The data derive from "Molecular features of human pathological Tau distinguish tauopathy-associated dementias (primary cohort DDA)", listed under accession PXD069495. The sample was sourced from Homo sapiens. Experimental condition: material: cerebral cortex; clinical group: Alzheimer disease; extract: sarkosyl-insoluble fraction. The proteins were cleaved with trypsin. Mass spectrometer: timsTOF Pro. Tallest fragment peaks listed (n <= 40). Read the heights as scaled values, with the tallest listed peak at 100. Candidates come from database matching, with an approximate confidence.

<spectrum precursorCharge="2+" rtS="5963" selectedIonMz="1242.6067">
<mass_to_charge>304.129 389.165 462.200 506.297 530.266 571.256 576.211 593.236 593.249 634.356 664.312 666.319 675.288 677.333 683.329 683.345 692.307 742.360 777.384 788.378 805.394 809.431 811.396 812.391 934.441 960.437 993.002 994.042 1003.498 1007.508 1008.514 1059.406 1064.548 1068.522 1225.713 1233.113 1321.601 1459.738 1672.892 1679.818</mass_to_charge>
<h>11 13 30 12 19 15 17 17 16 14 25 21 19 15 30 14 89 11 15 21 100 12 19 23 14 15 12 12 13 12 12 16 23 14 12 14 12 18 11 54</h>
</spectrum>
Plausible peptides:
1) GQFEMVIPTEDSVITEMTSTLR - low, 60%
2) another sequence or form - low, 40%
Neutral mass: 2483.199 Da
Assignments:
| m/z | ion |
|---|---|
| 805.394 | b7 |
| 692.307 | b6 |
| 1679.818 | y15 |
| 462.200 | b4 |
| 664.312 | a6 |
| 788.378 | b7-NH3 |
| 675.288 | b6-NH3 |
| 593.236 | b5 |
| 576.211 | b5-NH3 |
| 1003.498 | b9 |